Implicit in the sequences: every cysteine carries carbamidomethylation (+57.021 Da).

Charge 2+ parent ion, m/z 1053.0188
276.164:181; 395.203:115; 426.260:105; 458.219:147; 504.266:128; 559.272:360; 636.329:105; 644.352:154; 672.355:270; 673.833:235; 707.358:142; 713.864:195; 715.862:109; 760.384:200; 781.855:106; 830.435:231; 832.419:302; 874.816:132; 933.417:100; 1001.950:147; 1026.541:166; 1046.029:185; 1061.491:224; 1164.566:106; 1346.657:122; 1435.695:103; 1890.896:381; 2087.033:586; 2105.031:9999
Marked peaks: 504.266 (y4), 559.272 (b5), 672.355 (b6), 673.833 (y12++), 1026.541 (b10-H2O), 1061.491 (y9), 1346.657 (y12), 1890.896 (y17), 2105.031 (prec)
Top hit: TLSEQLSAITSTHTMEVEK, high, 90%
Formula: C88H149N23O34S
Precursor mass error: -6.1 ppm
Bond coverage: 6 of 18
Source protein: Unconventional myosin-Vb (MYO5B, A0A3Q1MKF2)
Species: Bos taurus
Observed mass: 2104.023 Da

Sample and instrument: Origin (species): Bos taurus. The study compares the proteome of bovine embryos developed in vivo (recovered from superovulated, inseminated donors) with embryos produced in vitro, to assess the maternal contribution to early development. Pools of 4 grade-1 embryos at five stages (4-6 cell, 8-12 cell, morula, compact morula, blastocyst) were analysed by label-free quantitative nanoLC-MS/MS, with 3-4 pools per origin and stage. Proteolytic enzyme: trypsin. Run on timsTOF.